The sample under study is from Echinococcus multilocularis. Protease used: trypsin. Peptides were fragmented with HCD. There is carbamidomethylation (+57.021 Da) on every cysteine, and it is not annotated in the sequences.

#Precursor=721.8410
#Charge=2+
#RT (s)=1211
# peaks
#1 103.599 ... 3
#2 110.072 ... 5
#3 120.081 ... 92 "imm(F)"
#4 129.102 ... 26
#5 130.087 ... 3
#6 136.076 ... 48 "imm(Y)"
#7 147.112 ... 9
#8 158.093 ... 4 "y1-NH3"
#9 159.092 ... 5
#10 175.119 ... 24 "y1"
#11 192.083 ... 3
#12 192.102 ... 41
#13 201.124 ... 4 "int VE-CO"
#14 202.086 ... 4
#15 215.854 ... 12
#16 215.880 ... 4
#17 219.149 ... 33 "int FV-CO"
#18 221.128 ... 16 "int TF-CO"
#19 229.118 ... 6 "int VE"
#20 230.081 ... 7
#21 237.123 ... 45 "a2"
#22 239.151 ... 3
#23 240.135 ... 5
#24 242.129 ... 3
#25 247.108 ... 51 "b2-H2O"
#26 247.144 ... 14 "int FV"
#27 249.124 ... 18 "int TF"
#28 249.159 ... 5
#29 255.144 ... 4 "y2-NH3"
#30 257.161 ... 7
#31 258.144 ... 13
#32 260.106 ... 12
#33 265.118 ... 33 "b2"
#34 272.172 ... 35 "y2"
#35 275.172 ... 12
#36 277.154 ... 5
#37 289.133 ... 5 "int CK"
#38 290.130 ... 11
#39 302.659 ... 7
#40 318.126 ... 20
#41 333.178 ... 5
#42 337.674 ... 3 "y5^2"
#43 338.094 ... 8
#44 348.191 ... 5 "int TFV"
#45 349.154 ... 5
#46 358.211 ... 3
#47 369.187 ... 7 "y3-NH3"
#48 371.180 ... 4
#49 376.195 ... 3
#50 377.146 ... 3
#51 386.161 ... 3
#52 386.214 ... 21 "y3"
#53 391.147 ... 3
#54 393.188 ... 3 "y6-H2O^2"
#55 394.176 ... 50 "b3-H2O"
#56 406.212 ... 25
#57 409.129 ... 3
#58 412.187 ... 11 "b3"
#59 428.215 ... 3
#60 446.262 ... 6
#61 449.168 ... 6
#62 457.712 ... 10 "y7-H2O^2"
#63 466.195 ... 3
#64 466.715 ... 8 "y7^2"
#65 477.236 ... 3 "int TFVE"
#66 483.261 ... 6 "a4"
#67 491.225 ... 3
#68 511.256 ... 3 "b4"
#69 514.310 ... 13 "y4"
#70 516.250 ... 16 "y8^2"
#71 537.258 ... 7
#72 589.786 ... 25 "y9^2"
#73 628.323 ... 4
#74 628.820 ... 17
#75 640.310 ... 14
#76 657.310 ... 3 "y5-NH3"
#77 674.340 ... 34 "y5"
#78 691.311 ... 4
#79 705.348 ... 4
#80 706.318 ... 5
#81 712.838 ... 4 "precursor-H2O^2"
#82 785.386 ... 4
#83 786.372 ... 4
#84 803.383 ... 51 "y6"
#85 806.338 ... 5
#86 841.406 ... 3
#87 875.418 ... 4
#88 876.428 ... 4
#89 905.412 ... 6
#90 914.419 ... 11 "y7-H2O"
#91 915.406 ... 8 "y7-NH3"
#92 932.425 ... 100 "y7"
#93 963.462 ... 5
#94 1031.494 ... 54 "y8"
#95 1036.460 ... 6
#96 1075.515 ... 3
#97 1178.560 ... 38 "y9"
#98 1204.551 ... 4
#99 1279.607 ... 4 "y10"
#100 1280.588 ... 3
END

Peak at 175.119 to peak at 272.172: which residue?
Delta = 97.053; match: proline (P) (residue mass 97.053).

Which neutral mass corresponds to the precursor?
Neutral mass = 2 × (m/z − 1.00728) = 1441.667 Da.

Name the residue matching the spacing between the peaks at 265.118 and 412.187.
Subtraction gives 147.069, which matches the residue mass of phenylalanine (F) (147.068).

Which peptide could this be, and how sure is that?
YTFVEECKNPR (0.99)

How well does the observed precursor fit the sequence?
Computed m/z 721.8403, giving +1.0 ppm error.

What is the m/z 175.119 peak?
The signal at m/z 175.119 corresponds to y1, namely the last residue (R), charge 1+.